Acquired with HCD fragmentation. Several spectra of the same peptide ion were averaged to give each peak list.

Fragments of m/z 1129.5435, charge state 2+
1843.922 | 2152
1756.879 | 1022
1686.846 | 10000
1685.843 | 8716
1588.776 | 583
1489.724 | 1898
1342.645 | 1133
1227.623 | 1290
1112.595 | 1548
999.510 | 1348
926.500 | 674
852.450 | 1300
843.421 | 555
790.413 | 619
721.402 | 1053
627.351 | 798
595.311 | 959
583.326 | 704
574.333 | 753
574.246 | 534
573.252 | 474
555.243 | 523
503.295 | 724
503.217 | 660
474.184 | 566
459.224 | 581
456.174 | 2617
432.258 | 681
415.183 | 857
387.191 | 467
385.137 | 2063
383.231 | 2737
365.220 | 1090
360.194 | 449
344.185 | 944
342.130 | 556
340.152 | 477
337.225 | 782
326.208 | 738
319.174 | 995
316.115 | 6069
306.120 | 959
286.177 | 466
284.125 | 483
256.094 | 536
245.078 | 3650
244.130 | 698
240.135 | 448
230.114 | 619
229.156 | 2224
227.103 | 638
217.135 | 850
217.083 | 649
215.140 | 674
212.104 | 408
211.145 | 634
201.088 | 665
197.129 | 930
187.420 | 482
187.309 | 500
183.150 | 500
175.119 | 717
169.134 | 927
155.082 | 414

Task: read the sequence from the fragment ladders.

Converting the precursor at m/z 1129.5435 (2+) to neutral mass gives 2257.072 Da.

y series, C-terminal end first, starting from the mass of water plus a proton (19.018):
y1 175.119: +156.101 = R
y3 319.174: +144.055 = perhaps G + S (order unknown)
y4 432.258: +113.084 = L/I
y5 503.295: +71.037 = A
y6 574.333: +71.038 = A
y7 721.402: +147.069 = F
y8 852.450: +131.048 = M
y9 999.510: +147.060 = F
y10 1112.595: +113.085 = L/I
y11 1227.623: +115.028 = D
y12 1342.645: +115.022 = D
y13 1489.724: +147.079 = F
y14 1588.776: +99.052 = V
y15 1685.843: +97.067 = P
y16 1756.879: +71.036 = A
y17 1843.922: +87.043 = S
Subtracting the last y ion from MH+: 414.16 = an unresolved gap

Take a proton (1.007) as the start and read the b series from the N-terminus:
b2 245.078: +244.071 = perhaps D + E, or M(+15.99) + P (order unknown)
b3 316.115: +71.037 = A
b4 415.183: +99.068 = V
b6 573.252: +158.069 = perhaps A + S, or G + T (order unknown)

Reading, N- to C-terminus: <244.071>AVSAPVFDDLFMFAAL<144.055>R (unresolved stretches are given as masses). I and L are not distinguished.

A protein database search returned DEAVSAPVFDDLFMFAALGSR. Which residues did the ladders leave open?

244.071 Da is DE, whose residues add up to 244.070.
144.055 Da is GS, whose residues add up to 144.053.
The peptide's calculated mass is 2257.073 Da.

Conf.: 0.99
Annotation: 175.119 = y(1), 319.174 = y(3), 432.258 = y(4), 503.295 = y(5), 574.333 = y(6), 721.402 = y(7), 852.450 = y(8), 999.510 = y(9), 1112.595 = y(10), 1227.623 = y(11), 1342.645 = y(12), 1489.724 = y(13), 1588.776 = y(14), 1685.843 = y(15), 843.421 = y(15)^2, 1756.879 = y(16), 1843.922 = y(17), 245.078 = b(2), 316.115 = b(3), 415.183 = b(4), 573.252 = b(6), 555.243 = b(6)-18, 217.083 = a(2), 387.191 = a(4), 169.134 = int PV-28, 197.129 = int PV, 201.088 = int EA, 459.224 = int PVFD, 574.246 = int PVFDD, 1686.846 = y(15) iso1